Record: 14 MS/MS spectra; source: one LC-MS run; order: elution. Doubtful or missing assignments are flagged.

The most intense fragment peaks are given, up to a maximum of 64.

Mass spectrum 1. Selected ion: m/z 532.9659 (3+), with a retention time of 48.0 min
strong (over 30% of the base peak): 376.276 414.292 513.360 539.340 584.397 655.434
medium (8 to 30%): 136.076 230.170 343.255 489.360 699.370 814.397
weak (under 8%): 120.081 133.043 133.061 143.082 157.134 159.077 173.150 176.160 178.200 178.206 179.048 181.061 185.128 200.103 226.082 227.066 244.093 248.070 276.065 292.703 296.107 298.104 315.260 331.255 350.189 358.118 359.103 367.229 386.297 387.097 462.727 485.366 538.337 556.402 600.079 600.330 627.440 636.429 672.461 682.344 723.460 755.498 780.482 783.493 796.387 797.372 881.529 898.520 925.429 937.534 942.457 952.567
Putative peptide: [TMT6plex]-IAVAAQN[Deamidated]C[Carbamidomethyl]YK[TMT6plex]
Assignment confidence: 0.99
Explained peaks:
| m/z | ion |
|---|---|
| 376.276 | y1 |
| 539.340 | y2 |
| 699.370 | y3 |
| 350.189 | y3²⁺ |
| 814.397 | y4 |
| 942.457 | y5 |
| 343.255 | b1 |
| 414.292 | b2 |
| 513.360 | b3 |
| 584.397 | b4 |
| 655.434 | b5 |
| 783.493 | b6 |
| 898.520 | b7 |
| 682.344 | y3-NH3 |
| 796.387 | y4-H2O |
| 797.372 | y4-NH3 |
| 925.429 | y5-NH3 |
| 315.260 | a1 |
| 386.297 | a2 |
| 485.366 | a3 |
| 556.402 | a4 |
| 627.440 | a5 |
| 755.498 | a6 |
| 143.082 | int(AA) |
| 200.103 | int(AQ) |
| 244.093 | int(QN[Deamidated]) |
| 248.070 | int(N[Deamidated]C[Carbamidomethyl]-CO) |
| 276.065 | int(N[Deamidated]C[Carbamidomethyl]) |
| 133.043 | Imm-C(cam) |
| 136.076 | Imm-Y |
| 230.170 | tag ion |

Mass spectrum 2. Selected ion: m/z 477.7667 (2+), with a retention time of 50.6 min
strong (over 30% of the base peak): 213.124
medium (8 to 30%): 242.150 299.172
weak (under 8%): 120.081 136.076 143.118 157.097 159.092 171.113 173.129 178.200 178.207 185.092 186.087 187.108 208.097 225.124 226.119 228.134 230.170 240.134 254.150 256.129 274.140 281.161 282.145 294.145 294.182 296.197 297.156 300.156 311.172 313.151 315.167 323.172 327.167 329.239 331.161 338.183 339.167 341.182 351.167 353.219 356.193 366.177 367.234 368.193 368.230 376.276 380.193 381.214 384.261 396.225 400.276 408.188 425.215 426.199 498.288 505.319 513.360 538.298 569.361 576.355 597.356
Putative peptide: LQGLGSVSPP
Assignment confidence: 0.35
Explained peaks:
| m/z | ion |
|---|---|
| 213.124 | y2 |
| 300.156 | y3 |
| 242.150 | b2 |
| 299.172 | b3 |
| 381.214 | y4-H2O |
| 225.124 | b2-NH3 |
| 281.161 | b3-H2O |
| 282.145 | b3-NH3 |
| 538.298 | b6-H2O |
| 143.118 | int(GL-CO) |
| 157.097 | int(SP-CO) |
| 171.113 | int(GL) |
| 185.092 | int(SP) |
| 186.087 | int(QG) |
| 187.108 | int(SV) |
| 228.134 | int(GLG) |
| 256.129 | int(SVS-H2O) |
| 274.140 | int(SVS) |
| 315.167 | int(GLGS) |
| 331.161 | int(GSVS) |
| 356.193 | int(QGLG) |

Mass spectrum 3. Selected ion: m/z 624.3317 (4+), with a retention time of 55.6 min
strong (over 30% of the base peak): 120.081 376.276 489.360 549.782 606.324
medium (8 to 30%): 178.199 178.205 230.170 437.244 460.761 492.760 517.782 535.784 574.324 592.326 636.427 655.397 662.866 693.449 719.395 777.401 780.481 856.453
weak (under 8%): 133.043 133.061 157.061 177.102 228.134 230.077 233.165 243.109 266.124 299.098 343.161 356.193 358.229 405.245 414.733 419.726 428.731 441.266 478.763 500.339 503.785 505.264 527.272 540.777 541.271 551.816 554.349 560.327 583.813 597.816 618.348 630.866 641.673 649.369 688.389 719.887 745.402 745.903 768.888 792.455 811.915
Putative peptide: [TMT6plex]-GAM[Oxidation]ITHQNIINDC[Carbamidomethyl]SGFIK[TMT6plex] via the M+1 peak
Assignment confidence: 0.99
Explained peaks:
| m/z | ion |
|---|---|
| 376.276 | y1 |
| 489.360 | y2 |
| 636.427 | y3 |
| 693.449 | y4 |
| 780.481 | y5 |
| 358.229 | b2 |
| 505.264 | b3 |
| 618.348 | b4 |
| 719.395 | b5 |
| 856.453 | b6 |
| 428.731 | b6²⁺ |
| 492.760 | b7²⁺ |
| 549.782 | b8²⁺ |
| 606.324 | b9²⁺ |
| 662.866 | b10²⁺ |
| 719.887 | b11²⁺ |
| 777.401 | b12²⁺ |
| 441.266 | b3-CH4SO |
| 554.349 | b4-CH4SO |
| 655.397 | b5-CH4SO |
| 792.455 | b6-CH4SO |
| 419.726 | b6-H2O²⁺ |
| 540.777 | b8-H2O²⁺ |
| 541.271 | b8-NH3²⁺ |
| 597.816 | b9-NH3²⁺ |
| 768.888 | b12-NH3²⁺ |
| 228.134 | int(NI) |
| 230.077 | int(ND) |
| 243.109 | int(QN) |
| 266.124 | int(HQ) |
| 343.161 | int(IND) |
| 356.193 | int(QNI) |
| 120.081 | Imm-F |
| 133.043 | Imm-C(cam) |
| 230.170 | tag ion |

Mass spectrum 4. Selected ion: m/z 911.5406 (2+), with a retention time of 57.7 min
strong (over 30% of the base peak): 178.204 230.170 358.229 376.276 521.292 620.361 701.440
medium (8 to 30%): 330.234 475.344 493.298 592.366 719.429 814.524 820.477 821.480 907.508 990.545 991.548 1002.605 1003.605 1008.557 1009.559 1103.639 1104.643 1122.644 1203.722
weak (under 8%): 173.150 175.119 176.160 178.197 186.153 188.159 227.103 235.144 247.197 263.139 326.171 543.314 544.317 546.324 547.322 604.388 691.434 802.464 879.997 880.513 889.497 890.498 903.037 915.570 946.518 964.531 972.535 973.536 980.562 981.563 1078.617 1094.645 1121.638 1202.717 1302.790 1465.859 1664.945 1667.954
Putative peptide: [TMT6plex]-QYVVTSTIPEVK[TMT6plex]
Assignment confidence: 0.99
Explained peaks:
| m/z | ion |
|---|---|
| 376.276 | y1 |
| 475.344 | y2 |
| 604.388 | y3 |
| 701.440 | y4 |
| 814.524 | y5 |
| 915.570 | y6 |
| 1002.605 | y7 |
| 1202.717 | y9 |
| 358.229 | b1 |
| 521.292 | b2 |
| 620.361 | b3 |
| 719.429 | b4 |
| 820.477 | b5 |
| 907.508 | b6 |
| 1008.557 | b7 |
| 1121.638 | b8 |
| 802.464 | b5-H2O |
| 889.497 | b6-H2O |
| 990.545 | b7-H2O |
| 330.234 | a1 |
| 493.298 | a2 |
| 592.366 | a3 |
| 691.434 | a4 |
| 980.562 | a7 |
| 227.103 | int(PE) |
| 235.144 | int(YV-CO) |
| 263.139 | int(YV) |
| 326.171 | int(PEV) |
| 230.170 | tag ion |
| 821.480 | b5 13C |
| 890.498 | b6-H2O 13C |
| 1003.605 | y7 13C |

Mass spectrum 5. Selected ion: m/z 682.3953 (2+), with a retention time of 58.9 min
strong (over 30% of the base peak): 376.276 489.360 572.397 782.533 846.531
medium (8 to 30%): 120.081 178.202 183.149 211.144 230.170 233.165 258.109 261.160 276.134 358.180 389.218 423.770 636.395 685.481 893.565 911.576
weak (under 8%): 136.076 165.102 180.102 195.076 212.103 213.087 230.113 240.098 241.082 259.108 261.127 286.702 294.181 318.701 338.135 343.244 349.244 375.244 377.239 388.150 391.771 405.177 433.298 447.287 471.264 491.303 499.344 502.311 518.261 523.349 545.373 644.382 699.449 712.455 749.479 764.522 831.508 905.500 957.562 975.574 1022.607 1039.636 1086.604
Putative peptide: LFQEPLM[Oxidation]LK[TMT6plex]
Assignment confidence: 0.99
Explained peaks:
| m/z | ion |
|---|---|
| 376.276 | y1 |
| 489.360 | y2 |
| 636.395 | y3 |
| 749.479 | y4 |
| 375.244 | y4²⁺ |
| 846.531 | y5 |
| 423.770 | y5²⁺ |
| 975.574 | y6 |
| 261.160 | b2 |
| 389.218 | b3 |
| 518.261 | b4 |
| 572.397 | y3-CH4SO |
| 685.481 | y4-CH4SO |
| 343.244 | y4-CH4SO²⁺ |
| 782.533 | y5-CH4SO |
| 391.771 | y5-CH4SO²⁺ |
| 911.576 | y6-CH4SO |
| 957.562 | y6-H2O |
| 1039.636 | y7-CH4SO |
| 1086.604 | y7-NH3 |
| 233.165 | a2 |
| 358.180 | int(PLM[Oxidation]) |
| 405.177 | int(FQE) |
| 471.264 | int(PLM[Oxidation]L) |
| 120.081 | Imm-F |
| 230.170 | tag ion |

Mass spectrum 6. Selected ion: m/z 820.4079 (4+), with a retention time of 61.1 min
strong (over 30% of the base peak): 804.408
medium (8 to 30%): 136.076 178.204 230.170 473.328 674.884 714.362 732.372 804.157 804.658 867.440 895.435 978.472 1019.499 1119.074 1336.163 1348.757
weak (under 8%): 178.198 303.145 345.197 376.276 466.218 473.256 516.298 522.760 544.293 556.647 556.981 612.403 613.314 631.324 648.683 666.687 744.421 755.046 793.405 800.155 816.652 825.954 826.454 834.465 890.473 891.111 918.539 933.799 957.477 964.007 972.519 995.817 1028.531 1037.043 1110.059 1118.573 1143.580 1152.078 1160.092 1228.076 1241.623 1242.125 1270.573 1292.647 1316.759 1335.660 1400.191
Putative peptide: [TMT6plex]-DAGASTYM[Oxidation]YEFEYRPSFVSAMRPK[TMT6plex] via the M+1 peak
Assignment confidence: 0.99
Explained peaks:
| m/z | ion |
|---|---|
| 376.276 | y1 |
| 473.328 | y2 |
| 918.539 | y6 |
| 1348.757 | y10 |
| 674.884 | y10²⁺ |
| 834.465 | y12²⁺ |
| 556.647 | y12³⁺ |
| 972.519 | y14²⁺ |
| 648.683 | y14³⁺ |
| 1037.043 | y15²⁺ |
| 1118.573 | y16²⁺ |
| 978.472 | y23³⁺ |
| 345.197 | b1 |
| 473.256 | b3 |
| 544.293 | b4 |
| 631.324 | b5 |
| 732.372 | b6 |
| 895.435 | b7 |
| 612.403 | y3-NH3 |
| 744.421 | y11-NH3²⁺ |
| 825.954 | y12-NH3²⁺ |
| 890.473 | y13-NH3²⁺ |
| 964.007 | y14-NH3²⁺ |
| 1028.531 | y15-NH3²⁺ |
| 1110.059 | y16-NH3²⁺ |
| 613.314 | b5-H2O |
| 714.362 | b6-H2O |
| 1270.573 | b10-CH4SO |
| 516.298 | a4 |
| 867.440 | a7 |
| 804.157 | prec-CH4SO⁴⁺ |
| 136.076 | Imm-Y |
| 230.170 | tag ion |
| 556.981 | y12³⁺ 13C |
| 804.408 | prec-CH4SO⁴⁺ 13C |
| 804.658 | prec-CH4SO⁴⁺ 13C2 |
| 826.454 | y12-NH3²⁺ 13C |
| 1119.074 | y16²⁺ 13C |

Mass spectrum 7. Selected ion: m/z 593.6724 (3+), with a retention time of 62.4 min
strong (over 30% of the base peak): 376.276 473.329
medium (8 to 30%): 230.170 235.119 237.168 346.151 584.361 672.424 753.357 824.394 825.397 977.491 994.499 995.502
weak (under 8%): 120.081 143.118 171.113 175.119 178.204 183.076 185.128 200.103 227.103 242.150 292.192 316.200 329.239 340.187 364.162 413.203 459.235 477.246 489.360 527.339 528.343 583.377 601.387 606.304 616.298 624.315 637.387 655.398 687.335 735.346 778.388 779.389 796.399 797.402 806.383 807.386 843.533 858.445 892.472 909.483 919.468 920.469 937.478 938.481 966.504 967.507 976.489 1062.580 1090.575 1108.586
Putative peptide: HPELFEALGIAQPK[TMT6plex]
Assignment confidence: 0.99
Explained peaks:
| m/z | ion |
|---|---|
| 376.276 | y1 |
| 473.329 | y2 |
| 237.168 | y2²⁺ |
| 601.387 | y3 |
| 672.424 | y4 |
| 235.119 | b2 |
| 364.162 | b3 |
| 477.246 | b4 |
| 624.315 | b5 |
| 753.357 | b6 |
| 824.394 | b7 |
| 937.478 | b8 |
| 994.499 | b9 |
| 583.377 | y3-H2O |
| 584.361 | y3-NH3 |
| 655.398 | y4-NH3 |
| 346.151 | b3-H2O |
| 459.235 | b4-H2O |
| 606.304 | b5-H2O |
| 735.346 | b6-H2O |
| 806.383 | b7-H2O |
| 919.468 | b8-H2O |
| 976.489 | b9-H2O |
| 796.399 | a7 |
| 909.483 | a8 |
| 966.504 | a9 |
| 143.118 | int(LG-CO) |
| 171.113 | int(LG) |
| 185.128 | int(AL) |
| 200.103 | int(AQ) |
| 227.103 | int(PE) |
| 242.150 | int(ALG) |
| 340.187 | int(PEL) |
| 616.298 | int(PELFE) |
| 687.335 | int(PELFEA) |
| 120.081 | Imm-F |
| 230.170 | tag ion |
| 825.397 | b7 13C |
| 967.507 | a9 13C |

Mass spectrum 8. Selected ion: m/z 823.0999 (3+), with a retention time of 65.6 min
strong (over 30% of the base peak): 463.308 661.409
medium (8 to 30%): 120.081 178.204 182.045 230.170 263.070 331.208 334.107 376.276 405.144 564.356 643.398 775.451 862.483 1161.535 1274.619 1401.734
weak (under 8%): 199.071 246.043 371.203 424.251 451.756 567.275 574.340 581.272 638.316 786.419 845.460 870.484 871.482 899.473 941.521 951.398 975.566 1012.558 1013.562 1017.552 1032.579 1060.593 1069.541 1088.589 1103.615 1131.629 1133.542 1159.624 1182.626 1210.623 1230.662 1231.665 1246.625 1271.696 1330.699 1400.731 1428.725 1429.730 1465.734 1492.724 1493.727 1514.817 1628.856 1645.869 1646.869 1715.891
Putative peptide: DM[Oxidation]AAFNERPIIFALSNPTSK[TMT6plex]
Assignment confidence: 0.99
Explained peaks:
| m/z | ion |
|---|---|
| 376.276 | y1 |
| 463.308 | y2 |
| 564.356 | y3 |
| 661.409 | y4 |
| 331.208 | y4²⁺ |
| 775.451 | y5 |
| 862.483 | y6 |
| 975.566 | y7 |
| 263.070 | b2 |
| 334.107 | b3 |
| 405.144 | b4 |
| 951.398 | b8 |
| 1161.535 | b10 |
| 581.272 | b10²⁺ |
| 1274.619 | b11 |
| 1492.724 | b13 |
| 643.398 | y4-H2O |
| 845.460 | y6-NH3 |
| 199.071 | b2-CH4SO |
| 1210.623 | b11-CH4SO |
| 1428.725 | b13-CH4SO |
| 1133.542 | a10 |
| 1246.625 | a11 |
| 120.081 | Imm-F |
| 230.170 | tag ion |
| 1429.730 | b13-CH4SO 13C |
| 1493.727 | b13 13C |

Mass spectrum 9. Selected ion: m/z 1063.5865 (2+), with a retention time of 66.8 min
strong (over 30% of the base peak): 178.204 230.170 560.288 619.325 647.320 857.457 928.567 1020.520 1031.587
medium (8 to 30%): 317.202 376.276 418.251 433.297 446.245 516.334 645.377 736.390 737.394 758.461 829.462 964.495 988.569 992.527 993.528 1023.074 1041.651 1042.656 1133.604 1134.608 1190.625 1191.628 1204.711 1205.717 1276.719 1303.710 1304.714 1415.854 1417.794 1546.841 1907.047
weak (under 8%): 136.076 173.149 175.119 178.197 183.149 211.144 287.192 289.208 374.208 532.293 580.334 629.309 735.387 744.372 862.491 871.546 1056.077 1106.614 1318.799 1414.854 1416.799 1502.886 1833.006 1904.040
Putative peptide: [TMT6plex]-SENSPLYIGILEM[Oxidation]GK[TMT6plex] via the M+1 peak
Assignment confidence: 0.99
Explained peaks:
| m/z | ion |
|---|---|
| 376.276 | y1 |
| 433.297 | y2 |
| 580.334 | y3 |
| 317.202 | b1 |
| 446.245 | b2 |
| 560.288 | b3 |
| 647.320 | b4 |
| 744.372 | b5 |
| 857.457 | b6 |
| 1020.520 | b7 |
| 1133.604 | b8 |
| 1190.625 | b9 |
| 1303.710 | b10 |
| 1416.799 | b11 |
| 516.334 | y3-CH4SO |
| 645.377 | y4-CH4SO |
| 758.461 | y5-CH4SO |
| 871.546 | y6-CH4SO |
| 928.567 | y7-CH4SO |
| 1041.651 | y8-CH4SO |
| 1204.711 | y9-CH4SO |
| 1414.854 | y11-CH4SO |
| 629.309 | b4-H2O |
| 289.208 | a1 |
| 418.251 | a2 |
| 532.293 | a3 |
| 619.325 | a4 |
| 829.462 | a6 |
| 992.527 | a7 |
| 374.208 | int(PLY) |
| 136.076 | Imm-Y |
| 230.170 | tag ion |
| 993.528 | a7 13C |
| 1042.656 | y8-CH4SO 13C |
| 1134.608 | b8 13C |
| 1191.628 | b9 13C |
| 1205.717 | y9-CH4SO 13C |
| 1304.714 | b10 13C |
| 1415.854 | y11-CH4SO 13C |
| 1417.794 | b11 13C |

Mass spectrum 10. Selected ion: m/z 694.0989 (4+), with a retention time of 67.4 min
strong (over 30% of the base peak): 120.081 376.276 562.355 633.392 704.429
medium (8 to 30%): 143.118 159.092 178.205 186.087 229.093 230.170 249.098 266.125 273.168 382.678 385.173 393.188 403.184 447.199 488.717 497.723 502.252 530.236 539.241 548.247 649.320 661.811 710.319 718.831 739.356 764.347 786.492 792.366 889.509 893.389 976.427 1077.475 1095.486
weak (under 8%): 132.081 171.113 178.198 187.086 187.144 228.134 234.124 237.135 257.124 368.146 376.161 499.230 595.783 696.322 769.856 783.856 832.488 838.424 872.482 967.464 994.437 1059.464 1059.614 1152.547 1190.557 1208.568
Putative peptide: HQHVFDETTLNNFMGLGQAAWK[TMT6plex]
Assignment confidence: 0.99
Explained peaks:
| m/z | ion |
|---|---|
| 376.276 | y1 |
| 562.355 | y2 |
| 633.392 | y3 |
| 704.429 | y4 |
| 832.488 | y5 |
| 889.509 | y6 |
| 1059.614 | y8 |
| 266.125 | b2 |
| 403.184 | b3 |
| 502.252 | b4 |
| 649.320 | b5 |
| 764.347 | b6 |
| 382.678 | b6²⁺ |
| 893.389 | b7 |
| 447.199 | b7²⁺ |
| 994.437 | b8 |
| 497.723 | b8²⁺ |
| 1095.486 | b9 |
| 548.247 | b9²⁺ |
| 1208.568 | b10 |
| 661.811 | b11²⁺ |
| 718.831 | b12²⁺ |
| 792.366 | b13²⁺ |
| 273.168 | y2-NH3²⁺ |
| 872.482 | y6-NH3 |
| 249.098 | b2-NH3 |
| 385.173 | b3-H2O |
| 976.427 | b8-H2O |
| 488.717 | b8-H2O²⁺ |
| 1077.475 | b9-H2O |
| 539.241 | b9-H2O²⁺ |
| 1190.557 | b10-H2O |
| 595.783 | b10-H2O²⁺ |
| 710.319 | b12-NH3²⁺ |
| 783.856 | b13-NH3²⁺ |
| 143.118 | int(GL-CO) |
| 171.113 | int(GL) |
| 186.087 | int(GQ) |
| 228.134 | int(LN) |
| 229.093 | int(NN) |
| 237.135 | int(HV) |
| 257.124 | int(GQA) |
| 376.161 | int(NNF) |
| 499.230 | int(HVFD) |
| 120.081 | Imm-F |
| 159.092 | Imm-W |
| 230.170 | tag ion |

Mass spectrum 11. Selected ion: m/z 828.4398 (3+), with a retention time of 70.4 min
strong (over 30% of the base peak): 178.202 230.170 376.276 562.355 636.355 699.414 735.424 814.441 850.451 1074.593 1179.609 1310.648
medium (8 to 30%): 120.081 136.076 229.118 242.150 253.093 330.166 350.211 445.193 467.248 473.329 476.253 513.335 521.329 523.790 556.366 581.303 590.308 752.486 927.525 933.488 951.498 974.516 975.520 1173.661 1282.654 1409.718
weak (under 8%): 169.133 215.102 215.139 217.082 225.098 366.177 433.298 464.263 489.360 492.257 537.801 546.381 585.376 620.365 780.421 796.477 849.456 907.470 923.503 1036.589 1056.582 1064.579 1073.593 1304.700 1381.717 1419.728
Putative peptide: K[TMT6plex]YDVDTLDMVFLDHWK[TMT6plex]
Assignment confidence: 0.98
Explained peaks:
| m/z | ion |
|---|---|
| 376.276 | y1 |
| 562.355 | y2 |
| 699.414 | y3 |
| 350.211 | y3²⁺ |
| 814.441 | y4 |
| 927.525 | y5 |
| 464.263 | y5²⁺ |
| 1074.593 | y6 |
| 537.801 | y6²⁺ |
| 1173.661 | y7 |
| 1304.700 | y8 |
| 1419.728 | y9 |
| 521.329 | b2 |
| 636.355 | b3 |
| 735.424 | b4 |
| 850.451 | b5 |
| 951.498 | b6 |
| 476.253 | b6²⁺ |
| 1064.579 | b7 |
| 1179.609 | b8 |
| 590.308 | b8²⁺ |
| 1310.648 | b9 |
| 1409.718 | b10 |
| 1056.582 | y6-H2O |
| 933.488 | b6-H2O |
| 467.248 | b6-H2O²⁺ |
| 523.790 | b7-H2O²⁺ |
| 581.303 | b8-H2O²⁺ |
| 923.503 | a6 |
| 1036.589 | a7 |
| 1282.654 | a9 |
| 1381.717 | a10 |
| 215.102 | int(DV) |
| 215.139 | int(TL) |
| 217.082 | int(DT) |
| 225.098 | int(DH-CO) |
| 229.118 | int(LD) |
| 253.093 | int(DH) |
| 330.166 | int(DTL) |
| 366.177 | int(LDH) |
| 445.193 | int(DTLD) |
| 120.081 | Imm-F |
| 136.076 | Imm-Y |
| 230.170 | tag ion |

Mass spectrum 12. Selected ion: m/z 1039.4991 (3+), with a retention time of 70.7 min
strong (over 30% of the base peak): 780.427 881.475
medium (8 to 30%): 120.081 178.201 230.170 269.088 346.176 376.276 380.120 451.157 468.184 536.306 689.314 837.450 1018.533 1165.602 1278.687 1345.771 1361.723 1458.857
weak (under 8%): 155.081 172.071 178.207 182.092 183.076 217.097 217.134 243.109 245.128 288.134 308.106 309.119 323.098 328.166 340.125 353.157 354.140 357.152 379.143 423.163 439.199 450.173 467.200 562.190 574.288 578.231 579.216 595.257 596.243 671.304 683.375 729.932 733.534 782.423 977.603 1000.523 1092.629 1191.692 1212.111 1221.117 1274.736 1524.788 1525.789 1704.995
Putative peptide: QAGNNQPFTLDDVQYM[Oxidation]IFHTPFC[Carbamidomethyl]K[TMT6plex]
Assignment confidence: 0.85
Explained peaks:
| m/z | ion |
|---|---|
| 376.276 | y1 |
| 536.306 | y2 |
| 683.375 | y3 |
| 780.427 | y4 |
| 881.475 | y5 |
| 1018.533 | y6 |
| 1165.602 | y7 |
| 1278.687 | y8 |
| 1000.523 | y6-H2O |
| 1361.723 | y9-CH4SO |
| 1524.788 | y10-CH4SO |
| 182.092 | b2-H2O |
| 183.076 | b2-NH3 |
| 353.157 | b4-H2O |
| 354.140 | b4-NH3 |
| 467.200 | b5-H2O |
| 468.184 | b5-NH3 |
| 595.257 | b6-H2O |
| 596.243 | b6-NH3 |
| 172.071 | int(GN) |
| 217.134 | int(PF-CO) |
| 243.109 | int(NQ) |
| 245.128 | int(PF) |
| 308.106 | int(FC[Carbamidomethyl]) |
| 328.166 | int(PFT-H2O) |
| 346.176 | int(PFT) |
| 357.152 | int(NNQ) |
| 574.288 | int(PFTLD) |
| 689.314 | int(PFTLDD) |
| 120.081 | Imm-F |
| 230.170 | tag ion |
| 1525.789 | y10-CH4SO 13C |

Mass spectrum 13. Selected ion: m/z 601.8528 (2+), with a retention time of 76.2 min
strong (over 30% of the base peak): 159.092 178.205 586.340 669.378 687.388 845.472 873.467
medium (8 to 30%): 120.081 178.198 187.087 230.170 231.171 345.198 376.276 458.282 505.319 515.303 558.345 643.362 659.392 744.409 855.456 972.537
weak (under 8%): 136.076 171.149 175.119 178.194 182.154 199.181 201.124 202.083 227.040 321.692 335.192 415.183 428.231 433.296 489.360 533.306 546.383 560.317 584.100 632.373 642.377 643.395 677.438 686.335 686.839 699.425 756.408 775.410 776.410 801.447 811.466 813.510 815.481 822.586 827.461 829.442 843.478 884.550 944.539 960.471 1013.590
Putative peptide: [TMT6plex]-DLGATWVVL
Assignment confidence: 0.99
Explained peaks:
| m/z | ion |
|---|---|
| 231.171 | y2 |
| 345.198 | b1 |
| 458.282 | b2 |
| 515.303 | b3 |
| 586.340 | b4 |
| 687.388 | b5 |
| 873.467 | b6 |
| 972.537 | b7 |
| 669.378 | b5-H2O |
| 855.456 | b6-H2O |
| 558.345 | a4 |
| 659.392 | a5 |
| 845.472 | a6 |
| 944.539 | a7 |
| 159.092 | Imm-W |
| 230.170 | tag ion |

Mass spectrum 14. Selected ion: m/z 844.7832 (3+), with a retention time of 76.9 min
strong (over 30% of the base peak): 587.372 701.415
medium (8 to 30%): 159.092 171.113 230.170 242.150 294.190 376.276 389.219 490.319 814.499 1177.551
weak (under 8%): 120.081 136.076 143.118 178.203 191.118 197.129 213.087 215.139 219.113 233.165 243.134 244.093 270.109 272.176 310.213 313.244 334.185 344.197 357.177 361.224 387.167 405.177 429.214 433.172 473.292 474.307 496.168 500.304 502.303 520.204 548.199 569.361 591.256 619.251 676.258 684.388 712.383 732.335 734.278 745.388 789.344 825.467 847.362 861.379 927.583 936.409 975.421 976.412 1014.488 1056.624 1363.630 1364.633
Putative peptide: GLAFIQDPDGYWIEILNPNK[TMT6plex]
Assignment confidence: 0.99
Explained peaks:
| m/z | ion |
|---|---|
| 376.276 | y1 |
| 490.319 | y2 |
| 587.372 | y3 |
| 294.190 | y3²⁺ |
| 701.415 | y4 |
| 814.499 | y5 |
| 927.583 | y6 |
| 1056.624 | y7 |
| 171.113 | b2 |
| 242.150 | b3 |
| 389.219 | b4 |
| 502.303 | b5 |
| 745.388 | b7 |
| 1014.488 | b10 |
| 1177.551 | b11 |
| 1363.630 | b12 |
| 473.292 | y2-NH3 |
| 569.361 | y3-H2O |
| 684.388 | y4-NH3 |
| 143.118 | a2 |
| 361.224 | a4 |
| 474.307 | a5 |
| 191.118 | int(AF-CO) |
| 213.087 | int(DP) |
| 215.139 | int(IE-CO) |
| 219.113 | int(AF) |
| 243.134 | int(IE) |
| 244.093 | int(QD) |
| 270.109 | int(PDG) |
| 357.177 | int(IQD) |
| 429.214 | int(WIE) |
| 433.172 | int(PDGY) |
| 619.251 | int(PDGYW) |
| 732.335 | int(PDGYWI) |
| 120.081 | Imm-F |
| 136.076 | Imm-Y |
| 159.092 | Imm-W |
| 230.170 | tag ion |
| 1364.633 | b12 13C |

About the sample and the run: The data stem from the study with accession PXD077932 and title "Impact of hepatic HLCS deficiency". The sample was sourced from Mus musculus. Liver lysed in 8 M urea/TEAB, digested with LysC and trypsin, TMT 10-plex labelled, basic pH reverse-phase fractionation into 24 fractions, each run 2 h on Easy nLC 1200 with Orbitrap Fusion Lumos, HCD MS2. Recorded for this sample: run type: fraction series; material: liver; genotype: Hlcs floxed; time: 24 h fasted; tmt mix: eGFP-injected control and iCre-injected Hlcs liver knockout; fraction: 6. The peptides come from proteins digested with trypsin. Setup: Orbitrap Fusion Lumos, HCD.